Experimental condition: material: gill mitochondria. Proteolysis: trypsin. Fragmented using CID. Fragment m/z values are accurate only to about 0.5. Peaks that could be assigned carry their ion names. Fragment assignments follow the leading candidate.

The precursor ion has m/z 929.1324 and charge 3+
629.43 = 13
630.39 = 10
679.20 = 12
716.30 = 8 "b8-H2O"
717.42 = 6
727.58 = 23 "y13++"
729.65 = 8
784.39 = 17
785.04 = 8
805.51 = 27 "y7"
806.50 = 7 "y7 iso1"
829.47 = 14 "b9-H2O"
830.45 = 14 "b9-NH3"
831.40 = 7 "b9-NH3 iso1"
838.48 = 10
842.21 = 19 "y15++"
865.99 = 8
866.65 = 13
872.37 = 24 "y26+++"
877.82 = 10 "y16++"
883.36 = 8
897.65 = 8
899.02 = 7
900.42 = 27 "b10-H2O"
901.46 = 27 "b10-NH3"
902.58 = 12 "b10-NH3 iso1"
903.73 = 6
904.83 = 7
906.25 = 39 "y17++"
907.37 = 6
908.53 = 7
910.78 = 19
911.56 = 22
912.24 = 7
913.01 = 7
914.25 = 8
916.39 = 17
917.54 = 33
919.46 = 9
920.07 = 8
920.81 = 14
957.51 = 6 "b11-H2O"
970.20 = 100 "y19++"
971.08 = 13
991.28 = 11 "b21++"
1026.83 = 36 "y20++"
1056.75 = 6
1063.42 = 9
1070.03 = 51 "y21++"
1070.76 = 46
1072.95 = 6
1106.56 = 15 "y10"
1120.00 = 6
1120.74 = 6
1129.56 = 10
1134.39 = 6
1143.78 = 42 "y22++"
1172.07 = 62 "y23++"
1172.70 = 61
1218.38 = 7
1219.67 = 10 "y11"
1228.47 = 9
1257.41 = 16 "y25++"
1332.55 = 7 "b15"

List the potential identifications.
GNTGLGFSIAGGADNPHIGEDPSIFITK, 99%

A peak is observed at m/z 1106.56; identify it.
The peak at m/z 1106.56 is y10: the last 10 residues (GEDPSIFITK), charge 1+.

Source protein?
Disks large-like protein 1 (A0A8W8IR75), residues 164 to 191; number of other genes with the same peptide: 2.